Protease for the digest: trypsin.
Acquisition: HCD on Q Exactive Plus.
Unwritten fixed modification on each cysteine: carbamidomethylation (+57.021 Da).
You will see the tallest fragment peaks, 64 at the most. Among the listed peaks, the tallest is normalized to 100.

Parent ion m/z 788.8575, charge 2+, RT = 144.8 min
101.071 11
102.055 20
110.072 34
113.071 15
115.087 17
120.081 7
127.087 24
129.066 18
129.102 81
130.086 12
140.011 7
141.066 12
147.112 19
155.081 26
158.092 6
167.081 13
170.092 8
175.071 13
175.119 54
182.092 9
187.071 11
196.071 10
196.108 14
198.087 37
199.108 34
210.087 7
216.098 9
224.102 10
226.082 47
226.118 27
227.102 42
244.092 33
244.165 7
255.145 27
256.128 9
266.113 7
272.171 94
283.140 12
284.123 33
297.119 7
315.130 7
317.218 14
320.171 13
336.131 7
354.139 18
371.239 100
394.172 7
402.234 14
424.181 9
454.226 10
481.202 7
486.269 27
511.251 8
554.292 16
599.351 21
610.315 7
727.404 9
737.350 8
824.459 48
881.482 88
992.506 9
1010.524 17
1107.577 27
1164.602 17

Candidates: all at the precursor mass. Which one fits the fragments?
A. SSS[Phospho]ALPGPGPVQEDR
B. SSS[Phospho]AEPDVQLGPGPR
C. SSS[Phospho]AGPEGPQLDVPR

It is C, SSS[Phospho]AGPEGPQLDVPR. Per candidate, the matched b and y ions number 3 for A, 4 for B and 13 for C.

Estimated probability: 95%
Fragment matches: 175.119 = y1+; 272.171 = y2+; 371.239 = y3+; 486.269 = y4+; 599.351 = y5+; 727.404 = y6+; 824.459 = y7+; 881.482 = y8+; 1010.524 = y9+; 1107.577 = y10+; 554.292 = y10++; 1164.602 = y11+; 175.071 = b2+; 158.092 = y1-NH3+; 255.145 = y2-NH3+; 992.506 = y9-H2O+; 244.092 = b3-H3PO4+; 315.130 = b4-H3PO4+; 127.087 = GP-CO internal; 129.066 = AG internal; 155.081 = GP internal; 187.071 = EG internal; 199.108 = PE-CO internal; 226.118 = PQ internal; 227.102 = PE internal; 266.113 = GPE-H2O internal; 283.140 = GPQ internal; 284.123 = GPE internal; 454.226 = PQLD internal; 101.071 = imm(Q); 102.055 = imm(E)